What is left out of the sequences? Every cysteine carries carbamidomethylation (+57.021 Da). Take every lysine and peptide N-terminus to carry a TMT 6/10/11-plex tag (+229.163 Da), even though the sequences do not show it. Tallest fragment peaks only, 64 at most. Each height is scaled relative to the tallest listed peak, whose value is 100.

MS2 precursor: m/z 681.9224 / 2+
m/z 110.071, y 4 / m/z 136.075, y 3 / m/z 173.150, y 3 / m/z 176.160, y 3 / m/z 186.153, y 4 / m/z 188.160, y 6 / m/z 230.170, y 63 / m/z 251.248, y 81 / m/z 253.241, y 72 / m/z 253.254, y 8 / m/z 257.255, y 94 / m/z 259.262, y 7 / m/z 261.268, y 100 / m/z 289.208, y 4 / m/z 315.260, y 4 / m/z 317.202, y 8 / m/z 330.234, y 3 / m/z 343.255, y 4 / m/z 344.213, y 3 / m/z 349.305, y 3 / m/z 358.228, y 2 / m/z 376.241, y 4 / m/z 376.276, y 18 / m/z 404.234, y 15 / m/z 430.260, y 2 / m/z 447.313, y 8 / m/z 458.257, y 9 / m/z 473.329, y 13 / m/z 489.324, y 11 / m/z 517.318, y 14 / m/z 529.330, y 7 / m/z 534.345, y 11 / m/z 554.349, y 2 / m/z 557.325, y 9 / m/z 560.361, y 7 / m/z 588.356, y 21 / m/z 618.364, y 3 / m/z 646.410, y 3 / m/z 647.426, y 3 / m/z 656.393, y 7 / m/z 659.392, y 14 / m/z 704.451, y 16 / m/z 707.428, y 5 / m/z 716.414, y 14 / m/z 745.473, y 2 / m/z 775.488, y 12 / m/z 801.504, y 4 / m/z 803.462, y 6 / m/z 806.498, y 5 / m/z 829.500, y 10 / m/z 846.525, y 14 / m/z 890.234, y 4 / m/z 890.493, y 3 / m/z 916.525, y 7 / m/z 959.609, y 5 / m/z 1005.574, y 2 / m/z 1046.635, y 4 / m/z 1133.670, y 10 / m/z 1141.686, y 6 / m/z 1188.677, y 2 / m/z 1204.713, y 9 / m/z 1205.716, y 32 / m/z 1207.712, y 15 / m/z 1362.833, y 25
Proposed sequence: SSIAAGLSAK
Confidence: 99%
Elemental formula: C54[13C]8H109N13[15N]2O18; Error: +1.3 ppm; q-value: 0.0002; Protein: Alanine--tRNA ligase (MGAL_10B044432, A0A8B6C9A5); Residues: 908-917; Protein's organism: Mytilus galloprovincialis; Precursor neutral mass: 1361.830 Da; Order taken from the database: none
What each peak is: intact tag at 230.170, a1+ at 289.208, b1+ at 317.202, y5-NH3++ at 344.213, a2+ at 376.241, y1+ at 376.276, b2+ at 404.234, y2+ at 447.313, a3+ at 489.324, b3+ at 517.318, y3+ at 534.345, b4+ at 588.356, y4+ at 647.426, b5+ at 659.392, y5+ at 704.451, b6+ at 716.414, y6+ at 775.488, a7+ at 801.504, b7+ at 829.500, y7+ at 846.525, b8+ at 916.525, y8+ at 959.609, y9+ at 1046.635, precursor+ at 1362.833
Likely interfering peptide: NNVVFSPK/2 at m/z 681.91, with b2+ at 458.257, y2+ at 473.329, b3+ at 557.325, y3+ at 560.361, b4+ at 656.393, y4+ at 707.428, b5+ at 803.462, y5+ at 806.498, b6+ at 890.493

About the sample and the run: Sample: Mytilus galloprovincialis. Sample details: run type: fraction series; material: gills; mixed conditions: control, solvent control (acetone) and TDCPP 10 µg/L at 7 and 28 days; extract: high pH reversed-phase peptide fraction; fraction: fraction 7. Protein digestion was performed with trypsin. Acquisition was done on LTQ Orbitrap Elite.